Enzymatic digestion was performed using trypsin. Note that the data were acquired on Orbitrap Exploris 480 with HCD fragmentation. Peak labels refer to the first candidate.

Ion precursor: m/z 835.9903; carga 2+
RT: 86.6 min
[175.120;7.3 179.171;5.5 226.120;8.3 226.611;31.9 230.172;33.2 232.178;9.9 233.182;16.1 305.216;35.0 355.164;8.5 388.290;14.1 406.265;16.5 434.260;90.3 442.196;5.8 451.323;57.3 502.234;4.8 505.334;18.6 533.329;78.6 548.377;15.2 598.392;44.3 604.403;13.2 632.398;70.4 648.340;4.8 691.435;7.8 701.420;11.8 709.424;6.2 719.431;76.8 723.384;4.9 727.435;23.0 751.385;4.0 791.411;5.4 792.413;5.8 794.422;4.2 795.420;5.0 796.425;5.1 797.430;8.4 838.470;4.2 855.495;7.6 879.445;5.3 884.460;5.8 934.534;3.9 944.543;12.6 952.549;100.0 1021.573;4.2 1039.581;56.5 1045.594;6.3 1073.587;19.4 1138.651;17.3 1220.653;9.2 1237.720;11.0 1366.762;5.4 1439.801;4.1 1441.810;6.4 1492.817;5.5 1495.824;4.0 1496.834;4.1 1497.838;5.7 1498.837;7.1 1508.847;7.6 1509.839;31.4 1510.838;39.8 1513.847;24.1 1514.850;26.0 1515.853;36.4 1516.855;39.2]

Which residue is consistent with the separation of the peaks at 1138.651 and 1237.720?
The spacing comes out at 99.069. That corresponds to valine (V), residue mass 99.068.

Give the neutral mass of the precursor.
(m/z − 1.00728) × 2 = 1669.966 Da.

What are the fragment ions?
451.323 (y_1), 598.392 (y_2), 727.435 (y_3), 855.495 (y_4), 952.549 (y_5), 1039.581 (y_6), 1138.651 (y_7), 1237.720 (y_8), 434.260 (b_1), 533.329 (b_2), 632.398 (b_3), 719.431 (b_4), 944.543 (b_6), 1073.587 (b_7), 1220.653 (b_8), 709.424 (y_3-18), 838.470 (y_4-17), 934.534 (y_5-18), 1021.573 (y_6-18), 701.420 (b_4-18), 406.265 (a_1), 505.334 (a_2), 604.403 (a_3), 691.435 (a_4), 1045.594 (a_7), 226.120 (int(PQ)), 355.164 (int(PQE)), 442.196 (int(SPQE)), 502.234 (int(PQEF)), 305.216 (whole tag)

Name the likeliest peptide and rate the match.
(+304.21)-EVVSPQEFK(+304.21)
Match probability: 99%